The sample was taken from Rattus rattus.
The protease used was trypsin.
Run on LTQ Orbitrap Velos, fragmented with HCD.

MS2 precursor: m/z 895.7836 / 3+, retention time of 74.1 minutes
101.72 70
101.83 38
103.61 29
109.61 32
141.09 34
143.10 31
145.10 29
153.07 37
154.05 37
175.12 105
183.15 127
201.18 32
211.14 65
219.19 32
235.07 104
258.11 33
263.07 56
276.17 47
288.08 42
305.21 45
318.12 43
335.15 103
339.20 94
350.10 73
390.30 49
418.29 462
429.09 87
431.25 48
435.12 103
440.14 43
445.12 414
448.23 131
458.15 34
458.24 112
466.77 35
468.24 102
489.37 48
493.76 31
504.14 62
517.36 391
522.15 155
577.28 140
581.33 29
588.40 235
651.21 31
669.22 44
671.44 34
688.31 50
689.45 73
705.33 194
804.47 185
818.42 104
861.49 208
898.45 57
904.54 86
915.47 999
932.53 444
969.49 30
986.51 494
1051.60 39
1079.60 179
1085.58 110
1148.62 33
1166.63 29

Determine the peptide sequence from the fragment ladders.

Neutral precursor mass: 2684.329 Da, from m/z 895.7836 at charge 3+.

The y ions, taken from the C-terminus, build up from water plus a proton (19.018):
y1 175.12: +156.10 = R
y2 335.15: +160.03 = C(+57.02)
y3 448.23: +113.08 = L/I
y4 577.28: +129.05 = E
y5 705.33: +128.05 = Q
y6 818.42: +113.09 = L/I
y7 915.47: +97.05 = P
y8 986.51: +71.04 = A
y9 1085.58: +99.07 = V
Between the last y ion and the whole peptide (MH+): 1599.76 = unidentified residues

b series read N-terminus first; origin at a proton (1.007):
b1 418.29: +417.28 = L/I with the terminal +304.21
b2 517.36: +99.07 = V
b3 588.40: +71.04 = A
b4 689.45: +101.05 = T
b5 804.47: +115.02 = D
b6 861.49: +57.02 = G
b7 932.53: +71.04 = A
b8 1079.60: +147.07 = F
b9 1166.63: +87.03 = S

Between the cleavages of b 1166.63 and y 1085.58, by the precursor mass: 434.13 = unidentified residues

These steps get as far as (itraq8)-LVATDGAFS[gap 434.13]VAPLQELC(cam)R, leaving the gaps open. Read L as L or I.

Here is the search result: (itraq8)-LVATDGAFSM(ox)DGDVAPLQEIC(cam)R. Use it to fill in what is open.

Gap 434.13 -> M(ox)DGD (434.111)
Its calculated mass is 2684.309 Da, and the precursor gives 2684.329.

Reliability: good
Annotated peaks: [(175.12, "y1"), (183.15, "int. PL-28"), (211.14, "int. PL"), (235.07, "int. SM(ox)"), (258.11, "int. QE"), (263.07, "int. M(ox)D"), (288.08, "int. DGD"), (305.21, "whole tag"), (318.12, "y2-17"), (335.15, "y2"), (339.20, "int. PLQ"), (350.10, "int. SM(ox)D"), (390.30, "a1"), (418.29, "b1"), (435.12, "int. M(ox)DGD"), (448.23, "y3"), (458.24, "y7^2"), (468.24, "int. PLQE"), (489.37, "a2"), (493.76, "y8^2"), (517.36, "b2"), (577.28, "y4"), (581.33, "int. PLQEI"), (588.40, "b3"), (671.44, "b4-18"), (688.31, "y5-17"), (689.45, "b4"), (705.33, "y5"), (804.47, "b5"), (818.42, "y6"), (861.49, "b6"), (898.45, "y7-17"), (904.54, "a7"), (915.47, "y7"), (932.53, "b7"), (969.49, "y8-17"), (986.51, "y8"), (1051.60, "a8"), (1079.60, "b8"), (1085.58, "y9"), (1148.62, "b9-18"), (1166.63, "b9")]